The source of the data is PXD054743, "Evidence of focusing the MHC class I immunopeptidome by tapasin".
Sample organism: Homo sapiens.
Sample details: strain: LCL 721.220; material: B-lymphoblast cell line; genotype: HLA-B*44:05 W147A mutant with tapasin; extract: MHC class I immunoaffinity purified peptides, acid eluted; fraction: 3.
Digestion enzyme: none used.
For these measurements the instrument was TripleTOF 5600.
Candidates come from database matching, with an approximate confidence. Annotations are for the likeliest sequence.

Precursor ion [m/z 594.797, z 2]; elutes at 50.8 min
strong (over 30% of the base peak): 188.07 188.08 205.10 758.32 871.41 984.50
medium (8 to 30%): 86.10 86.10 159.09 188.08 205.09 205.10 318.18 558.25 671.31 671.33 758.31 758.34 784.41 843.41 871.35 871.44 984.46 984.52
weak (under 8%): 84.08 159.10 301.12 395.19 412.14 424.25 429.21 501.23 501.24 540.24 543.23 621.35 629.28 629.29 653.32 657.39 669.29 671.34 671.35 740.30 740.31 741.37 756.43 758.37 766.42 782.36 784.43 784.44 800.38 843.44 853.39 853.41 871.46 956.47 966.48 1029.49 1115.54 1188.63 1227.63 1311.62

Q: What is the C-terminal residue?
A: The residue is tryptophan (W).

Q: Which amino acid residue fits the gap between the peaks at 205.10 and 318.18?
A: Gap of 113.08 observed, consistent with residue mass 113.08 for leucine or isoleucine (L/I).

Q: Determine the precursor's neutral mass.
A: 1187.579 Da, the result of (m/z minus 1.00728) times 2.

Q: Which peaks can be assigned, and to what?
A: 205.10 y1 +W | 318.18 y2 +I | 501.23 b5 | 558.25 b6 +G | 629.29 b7 +A | 758.34 b8 +E | 871.41 b9 +L | 984.50 b10 +I | 540.24 b6-H2O | 740.31 b8-H2O | 853.41 b9-H2O | 966.48 b10-H2O | 843.41 a9 | 86.10 imm(L/I) | 159.09 imm(W)

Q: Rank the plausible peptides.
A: AEKGDGAELIW
Match confidence: near certain, 99%

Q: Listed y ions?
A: y1 and y2.

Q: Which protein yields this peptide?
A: SUMO-activating enzyme subunit 2 (UBA2, Q9UBT2), residues 334 to 344.

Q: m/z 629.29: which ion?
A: The peak at m/z 629.29 is assigned to b7, which represents the first 7 residues (AEKGDGA), charge 1+.

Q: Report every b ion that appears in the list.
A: b5, b6, b7, b8, b9 and b10.